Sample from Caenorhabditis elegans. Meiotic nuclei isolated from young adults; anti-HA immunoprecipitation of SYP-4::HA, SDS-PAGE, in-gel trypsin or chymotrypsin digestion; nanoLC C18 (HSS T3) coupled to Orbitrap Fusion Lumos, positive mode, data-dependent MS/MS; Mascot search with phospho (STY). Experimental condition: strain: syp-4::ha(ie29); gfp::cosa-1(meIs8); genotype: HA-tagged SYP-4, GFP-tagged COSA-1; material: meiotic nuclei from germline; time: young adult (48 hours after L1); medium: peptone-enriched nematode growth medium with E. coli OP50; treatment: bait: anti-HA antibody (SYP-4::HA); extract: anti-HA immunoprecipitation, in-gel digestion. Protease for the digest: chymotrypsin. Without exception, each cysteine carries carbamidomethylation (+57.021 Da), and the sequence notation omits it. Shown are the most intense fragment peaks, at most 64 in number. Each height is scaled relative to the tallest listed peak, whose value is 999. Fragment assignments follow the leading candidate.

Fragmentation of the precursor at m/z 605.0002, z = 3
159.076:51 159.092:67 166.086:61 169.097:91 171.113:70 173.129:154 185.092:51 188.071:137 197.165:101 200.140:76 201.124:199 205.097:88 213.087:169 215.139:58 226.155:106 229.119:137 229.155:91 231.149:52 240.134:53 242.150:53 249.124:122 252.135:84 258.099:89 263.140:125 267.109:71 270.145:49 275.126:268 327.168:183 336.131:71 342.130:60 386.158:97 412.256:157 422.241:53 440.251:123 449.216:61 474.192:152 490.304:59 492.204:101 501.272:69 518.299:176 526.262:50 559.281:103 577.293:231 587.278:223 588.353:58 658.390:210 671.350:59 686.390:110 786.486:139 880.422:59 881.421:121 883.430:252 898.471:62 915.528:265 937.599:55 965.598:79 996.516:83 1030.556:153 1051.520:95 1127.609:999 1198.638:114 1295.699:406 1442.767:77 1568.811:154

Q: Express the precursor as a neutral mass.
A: 1811.979 Da, obtained as 3 × (m/z − 1.00728).

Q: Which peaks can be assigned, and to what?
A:
- internal-PDE, 342.13
- a4, 490.30
- b4-NH3, 501.27
- b4, 518.30
- y6, 658.39
- b6, 686.39
- y7, 786.49
- b8, 898.47
- y8, 915.53
- y9, 1030.56
- y10, 1127.61
- y11, 1198.64
- y12, 1295.70
- y13, 1442.77
- b14, 1568.81

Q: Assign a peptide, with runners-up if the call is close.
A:
* KIEFPAPDEKARADIL	0.99

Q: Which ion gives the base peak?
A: mz=1127.609; ion=y10; description=the last 10 residues (PDEKARADIL), charge 1+

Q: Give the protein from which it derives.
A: 26S proteasome regulatory subunit 8 (rpt-6, Q9XTT9), residues 324 to 339.

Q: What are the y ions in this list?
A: y6, y7, y8, y9, y10, y11, y12 and y13.